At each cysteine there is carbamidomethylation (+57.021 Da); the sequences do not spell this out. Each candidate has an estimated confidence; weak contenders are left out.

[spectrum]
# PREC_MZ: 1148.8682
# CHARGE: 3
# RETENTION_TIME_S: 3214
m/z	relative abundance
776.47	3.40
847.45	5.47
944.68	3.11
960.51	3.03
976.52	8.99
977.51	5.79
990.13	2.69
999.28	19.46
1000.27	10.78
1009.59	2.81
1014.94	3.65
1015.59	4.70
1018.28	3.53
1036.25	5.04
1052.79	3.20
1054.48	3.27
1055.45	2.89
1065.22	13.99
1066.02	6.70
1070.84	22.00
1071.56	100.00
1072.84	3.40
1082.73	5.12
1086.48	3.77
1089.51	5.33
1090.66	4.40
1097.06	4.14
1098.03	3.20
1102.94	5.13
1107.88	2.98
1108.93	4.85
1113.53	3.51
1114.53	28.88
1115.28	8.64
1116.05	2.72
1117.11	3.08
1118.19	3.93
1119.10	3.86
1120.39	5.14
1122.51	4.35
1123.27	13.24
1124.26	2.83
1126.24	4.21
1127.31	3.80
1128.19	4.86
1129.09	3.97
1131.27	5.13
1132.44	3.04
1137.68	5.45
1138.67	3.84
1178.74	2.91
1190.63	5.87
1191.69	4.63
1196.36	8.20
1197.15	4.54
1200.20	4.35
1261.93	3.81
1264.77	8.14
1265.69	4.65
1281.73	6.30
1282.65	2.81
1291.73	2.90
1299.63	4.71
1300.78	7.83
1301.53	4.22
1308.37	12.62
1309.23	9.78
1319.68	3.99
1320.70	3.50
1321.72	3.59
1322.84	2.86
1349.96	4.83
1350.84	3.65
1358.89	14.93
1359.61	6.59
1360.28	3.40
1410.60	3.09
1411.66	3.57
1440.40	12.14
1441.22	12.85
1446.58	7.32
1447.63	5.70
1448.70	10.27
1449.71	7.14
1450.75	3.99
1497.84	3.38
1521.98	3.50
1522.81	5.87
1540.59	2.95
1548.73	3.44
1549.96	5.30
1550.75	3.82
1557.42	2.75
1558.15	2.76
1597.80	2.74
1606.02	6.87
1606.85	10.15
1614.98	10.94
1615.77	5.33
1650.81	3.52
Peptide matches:
#1 SFPAYYTSHVQEEQTEVEETIEATKAEEAK (firm)
Monoisotopic mass: 3443.5893 Da; Precursor error: -1.9 ppm; Matched intensity: 22%; Backbone bonds with an ion: 14 of 29; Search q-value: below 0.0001; Measured neutral mass: 3443.583 Da
Peak identities: 776.47 [y7+], 847.45 [y8+], 976.52 [y9+], 977.51 [y9+ iso1], 999.28 [b17++], 1089.51 [y10+], 1090.66 [y10+ iso1], 1190.63 [y11+], 1191.69 [y11+ iso1], 1196.36 [y21++], 1264.77 [y22++], 1281.73 [b11+], 1282.65 [b11+ iso1], 1308.37 [y23++], 1319.68 [y12+], 1320.70 [y12+ iso1], 1358.89 [y24++], 1410.60 [b12+], 1440.40 [y25++], 1448.70 [y13+]

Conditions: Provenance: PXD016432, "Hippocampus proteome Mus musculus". The biological source of the sample is Mus musculus. The protease here was trypsin. The instrument was Orbitrap Fusion ETD, and the fragmentation method was CID. MS2 resolution: low (0.5 m/z tolerance).